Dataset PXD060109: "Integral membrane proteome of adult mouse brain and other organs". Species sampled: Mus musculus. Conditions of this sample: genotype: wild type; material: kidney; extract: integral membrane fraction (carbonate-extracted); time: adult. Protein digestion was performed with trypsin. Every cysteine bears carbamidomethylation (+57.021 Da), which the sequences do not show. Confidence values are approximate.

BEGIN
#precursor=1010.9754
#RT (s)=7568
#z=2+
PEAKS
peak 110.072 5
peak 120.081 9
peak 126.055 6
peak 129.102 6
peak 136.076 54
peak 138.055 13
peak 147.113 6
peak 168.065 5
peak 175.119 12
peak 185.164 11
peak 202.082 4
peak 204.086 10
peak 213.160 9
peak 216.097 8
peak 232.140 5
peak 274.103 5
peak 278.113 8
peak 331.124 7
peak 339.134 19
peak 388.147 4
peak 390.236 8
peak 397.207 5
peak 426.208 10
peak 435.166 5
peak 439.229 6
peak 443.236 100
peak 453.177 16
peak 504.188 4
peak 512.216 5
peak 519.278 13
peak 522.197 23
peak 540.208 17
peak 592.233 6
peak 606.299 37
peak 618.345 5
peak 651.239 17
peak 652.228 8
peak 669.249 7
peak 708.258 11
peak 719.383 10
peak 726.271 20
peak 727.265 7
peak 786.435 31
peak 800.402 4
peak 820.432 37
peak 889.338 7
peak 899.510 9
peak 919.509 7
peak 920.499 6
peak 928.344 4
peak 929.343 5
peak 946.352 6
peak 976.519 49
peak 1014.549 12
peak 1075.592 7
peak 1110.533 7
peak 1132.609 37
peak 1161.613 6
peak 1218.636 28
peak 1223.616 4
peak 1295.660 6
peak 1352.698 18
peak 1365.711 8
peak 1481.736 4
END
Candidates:
#1 (+27.99)-FYNSEGYGVGVTLYPNGR [0.75]
#2 something unlisted [0.25]
Peak annotations:
120.081	imm F
136.076	imm Y
175.119	y1
202.082	int. NS
232.140	y2
274.103	int. SEG
278.113	int. YN
331.124	int. NSE
339.134	b2
388.147	int. NSEG
426.208	y4-NH3
435.166	b3-H2O
443.236	y4
453.177	b3
512.216	a4
522.197	b4-H2O
540.208	b4
606.299	y5
651.239	b5-H2O
652.228	b5-NH3
669.249	b5
708.258	b6-H2O
719.383	y6
726.271	b6
820.432	y7
889.338	b7
919.509	y8
928.344	b8-H2O
929.343	b8-H2O isotope
946.352	b8
976.519	y9
1075.592	y10
1132.609	y11
1295.660	y12
1352.698	y13
1481.736	y14